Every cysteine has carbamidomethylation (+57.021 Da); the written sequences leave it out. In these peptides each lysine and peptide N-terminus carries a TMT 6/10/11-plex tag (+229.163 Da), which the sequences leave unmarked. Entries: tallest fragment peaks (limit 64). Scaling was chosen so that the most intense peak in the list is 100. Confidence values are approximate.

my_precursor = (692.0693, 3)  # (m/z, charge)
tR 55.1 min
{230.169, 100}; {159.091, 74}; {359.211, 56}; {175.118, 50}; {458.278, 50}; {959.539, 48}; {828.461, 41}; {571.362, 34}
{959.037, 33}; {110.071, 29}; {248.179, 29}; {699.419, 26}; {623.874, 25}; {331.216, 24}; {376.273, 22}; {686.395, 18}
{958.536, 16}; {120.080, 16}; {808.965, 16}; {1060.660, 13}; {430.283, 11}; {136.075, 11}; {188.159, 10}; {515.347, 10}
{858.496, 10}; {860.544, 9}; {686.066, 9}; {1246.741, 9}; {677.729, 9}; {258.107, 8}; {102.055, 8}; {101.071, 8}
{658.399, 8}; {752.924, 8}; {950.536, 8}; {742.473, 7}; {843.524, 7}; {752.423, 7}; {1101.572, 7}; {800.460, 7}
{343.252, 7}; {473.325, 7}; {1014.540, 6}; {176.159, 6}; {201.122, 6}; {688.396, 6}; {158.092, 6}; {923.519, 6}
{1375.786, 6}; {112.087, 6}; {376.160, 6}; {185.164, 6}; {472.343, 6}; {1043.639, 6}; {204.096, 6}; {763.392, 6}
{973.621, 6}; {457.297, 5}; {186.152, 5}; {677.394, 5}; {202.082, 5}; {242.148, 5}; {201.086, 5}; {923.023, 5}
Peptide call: EVIQEWSLTNIKR
Confidence: confident, 99%
Theoretical neutral mass: 2073.1988 Da
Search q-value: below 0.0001
Protein's organism: Mus musculus
Observed mass: 2073.186 Da
Residues the ladder does not order: T9-K12
Matched peaks:
m/z 175.118: y(1)
m/z 860.544: y(5)
m/z 973.621: y(6)
m/z 1060.660: y(7)
m/z 1246.741: y(8)
m/z 623.874: y(8)^2
m/z 1375.786: y(9)
m/z 688.396: y(9)^2
m/z 752.423: y(10)^2
m/z 808.965: y(11)^2
m/z 858.496: y(12)^2
m/z 359.211: b(1)
m/z 458.278: b(2)
m/z 571.362: b(3)
m/z 699.419: b(4)
m/z 828.461: b(5)
m/z 1014.540: b(6)
m/z 1101.572: b(7)
m/z 950.536: b(12)^2
m/z 158.092: y(1)-17
m/z 515.347: y(2)-17
m/z 742.473: y(4)-17
m/z 843.524: y(5)-17
m/z 1043.639: y(7)-17
m/z 331.216: a(1)
m/z 430.283: a(2)
m/z 686.066: prec-18^3
m/z 686.395: prec-17^3
m/z 201.122: internal SL
m/z 242.148: internal IQ
m/z 258.107: internal QE
m/z 101.071: Q immonium
m/z 102.055: E immonium
m/z 112.087: R-17 immonium
m/z 159.091: W immonium
m/z 230.169: tag ion
m/z 752.924: y(10)^2 13C

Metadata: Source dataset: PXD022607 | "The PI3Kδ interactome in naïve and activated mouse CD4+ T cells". Species of origin: Mus musculus. Conditions of this sample: material: CD4+ T cell blasts; extract: streptavidin affinity purification; mixed: p110δ-AviTag vs control pull-down, unstimulated vs TCR-stimulated. Proteins were proteolysed with trypsin. Instrument: Q Exactive Plus (fragmentation by HCD).